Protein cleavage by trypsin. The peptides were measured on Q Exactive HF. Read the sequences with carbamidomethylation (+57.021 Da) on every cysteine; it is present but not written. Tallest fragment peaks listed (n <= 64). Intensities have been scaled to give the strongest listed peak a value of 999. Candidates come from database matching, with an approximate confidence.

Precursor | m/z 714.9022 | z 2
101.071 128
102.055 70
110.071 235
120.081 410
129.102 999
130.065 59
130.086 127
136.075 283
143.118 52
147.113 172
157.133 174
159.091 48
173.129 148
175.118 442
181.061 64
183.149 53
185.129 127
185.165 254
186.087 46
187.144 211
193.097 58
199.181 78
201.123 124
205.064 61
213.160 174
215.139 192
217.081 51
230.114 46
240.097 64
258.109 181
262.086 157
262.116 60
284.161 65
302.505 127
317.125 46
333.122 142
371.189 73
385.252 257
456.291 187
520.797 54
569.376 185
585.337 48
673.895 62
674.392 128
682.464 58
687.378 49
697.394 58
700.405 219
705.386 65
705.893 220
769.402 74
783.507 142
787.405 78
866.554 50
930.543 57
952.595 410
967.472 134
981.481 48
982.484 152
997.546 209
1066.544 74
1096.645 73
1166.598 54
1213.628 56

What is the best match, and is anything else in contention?
  QELQM(+15.99)TILAPIR	very likely

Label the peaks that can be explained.
101.071,a1
102.055,imm(E)
175.118,y1
230.114,a2
240.097,b2-18
258.109,b2
371.189,b3
385.252,y3
456.291,y4
520.797,y9-18^2
569.376,y5
682.464,y6
705.893,precursor-18^2
783.507,y7
930.543,y8

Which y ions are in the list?
y1, y3, y4, y5, y6, y7 and y8.

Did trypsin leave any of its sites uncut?
Zero missed sites.